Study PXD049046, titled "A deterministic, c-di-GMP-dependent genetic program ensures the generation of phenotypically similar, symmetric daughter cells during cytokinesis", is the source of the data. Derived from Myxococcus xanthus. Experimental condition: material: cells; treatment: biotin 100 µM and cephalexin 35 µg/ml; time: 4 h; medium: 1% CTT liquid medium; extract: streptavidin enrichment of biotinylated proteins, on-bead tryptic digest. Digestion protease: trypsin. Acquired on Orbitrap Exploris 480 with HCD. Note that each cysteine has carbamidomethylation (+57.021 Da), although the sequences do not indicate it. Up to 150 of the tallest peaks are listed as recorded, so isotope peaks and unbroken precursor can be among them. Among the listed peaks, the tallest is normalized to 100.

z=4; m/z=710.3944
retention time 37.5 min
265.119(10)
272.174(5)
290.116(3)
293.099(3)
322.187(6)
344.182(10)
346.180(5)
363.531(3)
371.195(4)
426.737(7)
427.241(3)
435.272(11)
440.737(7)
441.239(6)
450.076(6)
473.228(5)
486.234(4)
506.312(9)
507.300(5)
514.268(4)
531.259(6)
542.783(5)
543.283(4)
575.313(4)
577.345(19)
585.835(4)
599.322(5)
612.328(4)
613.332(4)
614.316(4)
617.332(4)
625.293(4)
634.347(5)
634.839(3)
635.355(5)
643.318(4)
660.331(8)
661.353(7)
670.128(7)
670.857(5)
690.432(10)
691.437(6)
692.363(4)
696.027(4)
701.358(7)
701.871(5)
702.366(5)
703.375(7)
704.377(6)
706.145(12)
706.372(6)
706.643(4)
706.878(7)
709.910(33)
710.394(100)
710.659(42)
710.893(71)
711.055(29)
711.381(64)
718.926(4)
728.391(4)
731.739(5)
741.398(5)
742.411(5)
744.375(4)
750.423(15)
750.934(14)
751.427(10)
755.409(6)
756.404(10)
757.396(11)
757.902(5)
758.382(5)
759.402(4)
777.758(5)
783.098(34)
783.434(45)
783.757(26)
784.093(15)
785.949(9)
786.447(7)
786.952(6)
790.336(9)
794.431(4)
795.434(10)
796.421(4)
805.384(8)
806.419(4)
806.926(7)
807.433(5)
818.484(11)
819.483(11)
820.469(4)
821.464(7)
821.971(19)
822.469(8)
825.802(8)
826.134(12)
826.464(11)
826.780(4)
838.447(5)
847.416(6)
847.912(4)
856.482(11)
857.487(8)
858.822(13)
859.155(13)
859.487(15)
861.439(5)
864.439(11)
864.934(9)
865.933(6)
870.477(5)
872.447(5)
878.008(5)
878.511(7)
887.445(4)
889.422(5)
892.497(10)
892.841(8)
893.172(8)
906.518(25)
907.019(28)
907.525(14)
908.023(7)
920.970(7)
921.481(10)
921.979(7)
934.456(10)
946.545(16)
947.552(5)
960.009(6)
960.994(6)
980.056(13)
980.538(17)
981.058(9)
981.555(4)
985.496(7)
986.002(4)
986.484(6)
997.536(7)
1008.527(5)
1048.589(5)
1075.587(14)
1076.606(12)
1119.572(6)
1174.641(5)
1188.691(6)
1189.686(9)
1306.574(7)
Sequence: YTVKPGPHFGLAAPLYLHFTSPIRR, 0.99
Mods: none
Molecular formula: C136H204N36O31
Calculated mass: 2837.5493 Da
Mass error: -0.3 ppm
Peaks accounted for:
265.119	b2
346.180	b3-H2O
440.737	b8(2+)
441.239	b8(2+) iso1
514.268	b9(2+)
542.783	b10(2+)
543.283	b10(2+) iso1
599.322	b11(2+)
634.839	b12(2+)
661.353	b13-H2O(2+)
706.145	precursor-NH3(4+)
710.394	precursor(4+)
731.739	y19(3+)
750.423	y12(2+)
783.098	y21(3+)
783.434	y21(3+) iso1
785.949	y13(2+)
786.447	y13(2+) iso1
786.952	y13(2+) iso2
821.464	y14(2+)
825.802	y22(3+)
826.134	y22(3+) iso1
826.464	y22(3+) iso2
858.822	y23(3+)
859.155	y23(3+) iso1
859.487	y23(3+) iso2
878.008	y15(2+)
878.511	y15(2+) iso1
892.497	y24(3+)
906.518	y16(2+)
907.019	y16(2+) iso1
907.525	y16(2+) iso2
908.023	y16(2+) iso3
980.056	y17(2+)
1048.589	y18(2+)
Looks chimeric with: TELEQQLAALFR (2+, m/z 709.88): y2 322.187, b3 344.182, y3 435.272, b4 473.228, y4 506.312, y5 577.345, y6 690.432, y7 818.484, y8 946.545, y9 1075.587